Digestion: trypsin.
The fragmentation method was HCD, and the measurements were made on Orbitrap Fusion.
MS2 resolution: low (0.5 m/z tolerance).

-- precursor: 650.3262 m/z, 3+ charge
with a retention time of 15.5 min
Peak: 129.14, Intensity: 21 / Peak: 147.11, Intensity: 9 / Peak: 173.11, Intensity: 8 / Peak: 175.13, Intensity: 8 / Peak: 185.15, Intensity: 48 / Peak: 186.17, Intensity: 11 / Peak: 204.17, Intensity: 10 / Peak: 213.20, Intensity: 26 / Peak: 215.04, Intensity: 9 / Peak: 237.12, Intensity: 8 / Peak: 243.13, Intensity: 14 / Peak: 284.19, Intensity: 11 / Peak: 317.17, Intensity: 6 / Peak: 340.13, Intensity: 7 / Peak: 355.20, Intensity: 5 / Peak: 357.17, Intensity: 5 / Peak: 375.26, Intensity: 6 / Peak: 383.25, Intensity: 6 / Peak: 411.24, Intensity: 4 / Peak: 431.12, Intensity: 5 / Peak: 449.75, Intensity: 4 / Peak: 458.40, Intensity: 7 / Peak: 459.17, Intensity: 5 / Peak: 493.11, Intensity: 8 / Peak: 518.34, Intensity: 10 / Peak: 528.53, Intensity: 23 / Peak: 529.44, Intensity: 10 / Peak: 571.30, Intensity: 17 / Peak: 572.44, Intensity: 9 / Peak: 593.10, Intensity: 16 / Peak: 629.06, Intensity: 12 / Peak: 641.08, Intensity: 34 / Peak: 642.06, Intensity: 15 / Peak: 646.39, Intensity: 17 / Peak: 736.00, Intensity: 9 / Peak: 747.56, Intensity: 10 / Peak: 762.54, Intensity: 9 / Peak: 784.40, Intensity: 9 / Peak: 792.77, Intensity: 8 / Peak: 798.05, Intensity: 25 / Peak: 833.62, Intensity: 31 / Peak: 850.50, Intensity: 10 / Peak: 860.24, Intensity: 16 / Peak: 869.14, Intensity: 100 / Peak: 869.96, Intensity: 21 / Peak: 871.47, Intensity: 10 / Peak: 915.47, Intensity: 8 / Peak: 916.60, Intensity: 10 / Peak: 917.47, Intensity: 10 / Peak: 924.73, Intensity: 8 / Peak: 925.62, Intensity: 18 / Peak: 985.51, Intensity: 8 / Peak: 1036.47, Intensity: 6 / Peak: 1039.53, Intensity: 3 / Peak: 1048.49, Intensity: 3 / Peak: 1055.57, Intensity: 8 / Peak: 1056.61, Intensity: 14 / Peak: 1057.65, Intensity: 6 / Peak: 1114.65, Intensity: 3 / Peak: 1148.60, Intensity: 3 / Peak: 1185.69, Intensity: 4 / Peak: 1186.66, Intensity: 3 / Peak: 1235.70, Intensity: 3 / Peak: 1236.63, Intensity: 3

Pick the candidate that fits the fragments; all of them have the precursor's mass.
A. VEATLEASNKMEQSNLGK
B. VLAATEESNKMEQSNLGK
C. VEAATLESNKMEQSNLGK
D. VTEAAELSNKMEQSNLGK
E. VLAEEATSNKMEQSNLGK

Choice B, VLAATEESNKMEQSNLGK.

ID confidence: confident, 99%
Marked peaks: 869.14 (y16++); 185.15 (a2); 833.62 (y15++); 213.20 (b2); 798.05 (y14++); 129.14 (y1-H2O); 925.62 (y17++); 646.39 (y6); 284.19 (b3); 916.60 (y17-H2O++); 518.34 (y5); 747.56 (y13++); 204.17 (y2); 147.11 (y1); 915.47 (b9); 458.40 (b9++); 317.17 (y3); 355.20 (b4); 431.12 (y4); 1235.70 (y11); 1148.60 (y10); 1236.63 (y11 M+1)